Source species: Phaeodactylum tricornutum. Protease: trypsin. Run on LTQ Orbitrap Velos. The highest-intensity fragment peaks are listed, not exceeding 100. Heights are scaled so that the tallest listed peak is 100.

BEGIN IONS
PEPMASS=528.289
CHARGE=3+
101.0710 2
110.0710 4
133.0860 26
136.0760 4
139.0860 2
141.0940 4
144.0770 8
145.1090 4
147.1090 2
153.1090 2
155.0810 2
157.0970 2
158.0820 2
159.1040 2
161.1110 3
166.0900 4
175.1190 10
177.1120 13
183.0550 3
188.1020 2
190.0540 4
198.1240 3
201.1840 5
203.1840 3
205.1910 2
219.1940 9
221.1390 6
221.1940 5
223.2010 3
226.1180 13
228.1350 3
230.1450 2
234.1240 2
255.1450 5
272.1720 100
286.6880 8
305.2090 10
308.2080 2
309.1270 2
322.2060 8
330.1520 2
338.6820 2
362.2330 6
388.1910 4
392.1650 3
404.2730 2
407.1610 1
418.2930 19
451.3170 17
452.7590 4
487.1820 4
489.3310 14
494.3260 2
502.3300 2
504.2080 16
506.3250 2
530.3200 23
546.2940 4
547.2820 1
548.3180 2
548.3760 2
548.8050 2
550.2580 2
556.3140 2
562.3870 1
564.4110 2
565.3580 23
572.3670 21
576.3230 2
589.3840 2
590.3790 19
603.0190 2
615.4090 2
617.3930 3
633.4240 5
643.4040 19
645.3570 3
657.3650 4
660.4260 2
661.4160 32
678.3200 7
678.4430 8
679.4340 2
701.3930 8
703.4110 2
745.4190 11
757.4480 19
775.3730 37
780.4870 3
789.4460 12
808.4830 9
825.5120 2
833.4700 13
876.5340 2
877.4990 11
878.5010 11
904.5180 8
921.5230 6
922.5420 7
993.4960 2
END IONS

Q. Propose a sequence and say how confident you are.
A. [iTRAQ8plex]-LATAFPQYDPR [0.99]

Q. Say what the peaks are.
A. y1 +R at 175.1190; y2 +P at 272.1720; y4 +YD at 550.2580; y5 +Q at 678.3200; y6 +P at 775.3730; y6++ at 388.1910; y8 +AF at 993.4960; b1 +[iTRAQ8plex]-L at 418.2930; b2 +A at 489.3310; b3 +T at 590.3790; b4 +A at 661.4160; b5 +F at 808.4830; y2-NH3 at 255.1450; b3-H2O at 572.3670; b4-H2O at 643.4040; a3 at 562.3870; a4 at 633.4240; a5 at 780.4870; internal PQ-CO at 198.1240; internal PQ at 226.1180; internal PQYD at 504.2080; imm(Q) at 101.0710; imm(Y) at 136.0760

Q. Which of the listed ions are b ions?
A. b1, b2, b3, b4 and b5.

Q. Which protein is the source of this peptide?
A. Uncharacterized protein (PTTT1_LOCUS5854, A0A8J9S2Y2), residues 246 to 256.

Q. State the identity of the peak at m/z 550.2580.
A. The peak at m/z 550.2580 comes from y4, that is, the last 4 residues (YDPR), charge 1+.